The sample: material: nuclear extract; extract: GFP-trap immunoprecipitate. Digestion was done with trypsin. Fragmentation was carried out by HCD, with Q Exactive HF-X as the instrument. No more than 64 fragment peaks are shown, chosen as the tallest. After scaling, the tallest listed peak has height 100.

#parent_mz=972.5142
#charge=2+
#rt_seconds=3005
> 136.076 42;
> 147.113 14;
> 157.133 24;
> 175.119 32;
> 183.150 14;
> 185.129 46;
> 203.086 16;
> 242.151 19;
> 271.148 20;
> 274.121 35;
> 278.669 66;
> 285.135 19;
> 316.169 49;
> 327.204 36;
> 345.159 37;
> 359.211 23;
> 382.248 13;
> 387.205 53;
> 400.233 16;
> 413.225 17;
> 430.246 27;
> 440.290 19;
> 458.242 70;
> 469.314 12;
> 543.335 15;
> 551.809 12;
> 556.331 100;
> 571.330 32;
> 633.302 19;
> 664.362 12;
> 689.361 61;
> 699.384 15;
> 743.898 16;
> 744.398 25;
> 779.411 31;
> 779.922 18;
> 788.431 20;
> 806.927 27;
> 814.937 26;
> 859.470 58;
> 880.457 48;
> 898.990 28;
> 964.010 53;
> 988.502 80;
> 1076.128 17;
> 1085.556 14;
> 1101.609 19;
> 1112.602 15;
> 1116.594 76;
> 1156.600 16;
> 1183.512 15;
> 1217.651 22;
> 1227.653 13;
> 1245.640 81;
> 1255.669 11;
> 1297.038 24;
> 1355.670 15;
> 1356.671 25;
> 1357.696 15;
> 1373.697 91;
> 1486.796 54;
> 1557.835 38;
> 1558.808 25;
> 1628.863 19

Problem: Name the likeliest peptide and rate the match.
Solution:
1. LAMAALQEKEAVRNSLAE [99%]

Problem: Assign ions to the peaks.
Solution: 1373.70 (y12); 1245.64 (y11); 988.50 (y9); 1116.59 (y10); 458.24 (b5); 689.36 (y6); 859.47 (y8); 1486.80 (y13); 387.21 (b4); 964.01 (precursor-NH3++); 316.17 (b3); 880.46 (y16++); 185.13 (b2); 1557.84 (y14); 345.16 (int AMAA); 274.12 (int AMA); 571.33 (b6); 779.41 (y14++); 898.99 (b17++); 806.93 (b15++); 430.25 (a5); 814.94 (y15++); 1356.67 (y12-NH3); 744.40 (y13++ isotope); 157.13 (a2); 359.21 (a4); 788.43 (y7); 242.15 (int LQ); 1628.86 (y15); 203.09 (int AM); 743.90 (y13++); 1156.60 (b11); 543.34 (a6); 699.38 (b7); 1355.67 (y12-H2O); 1085.56 (b10); 1227.65 (y11-H2O); 1255.67 (b12)

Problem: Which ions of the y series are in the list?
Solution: y6, y7, y8, y9, y10, y11, y12, y13, y14, y15 and y16.